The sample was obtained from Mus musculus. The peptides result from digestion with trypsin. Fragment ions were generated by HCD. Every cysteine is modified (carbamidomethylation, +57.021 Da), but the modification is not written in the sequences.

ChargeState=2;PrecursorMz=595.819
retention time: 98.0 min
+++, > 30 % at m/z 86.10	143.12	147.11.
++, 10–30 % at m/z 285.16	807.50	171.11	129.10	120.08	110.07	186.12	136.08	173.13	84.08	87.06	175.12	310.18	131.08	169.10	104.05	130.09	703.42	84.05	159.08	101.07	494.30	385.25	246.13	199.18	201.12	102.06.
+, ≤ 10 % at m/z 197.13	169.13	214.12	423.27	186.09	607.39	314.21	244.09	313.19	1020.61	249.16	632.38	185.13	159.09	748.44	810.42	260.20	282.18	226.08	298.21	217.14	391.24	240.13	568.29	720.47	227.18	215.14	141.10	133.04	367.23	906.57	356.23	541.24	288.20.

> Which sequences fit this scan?
QDMLALQMIK
Conf.: 0.99

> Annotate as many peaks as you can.
86.10 (L/I immonium), 147.11 (y1+), 129.10 (y1-H2O+), 84.08 (K-NH3 immonium), 104.05 (M immonium), 130.09 (y1-NH3+), 703.42 (y6+), 84.05 (Q-NH3 immonium), 101.07 (a1+), 244.09 (b2+), 313.19 (int. ALQ), 632.38 (y5+), 260.20 (y2+), 226.08 (b2-H2O+), 298.21 (int. LAL), 391.24 (y3+), 541.24 (b5-H2O+)
Further peaks fit a co-eluting peptide: VANVSLLALYK (2+), giving 171.11 (b2+), 285.16 (b3+), 310.18 (y2+), 494.30 (y4+), 607.39 (y5+), 720.47 (y6+), 807.50 (y7+), 906.57 (y8+), 1020.61 (y9+)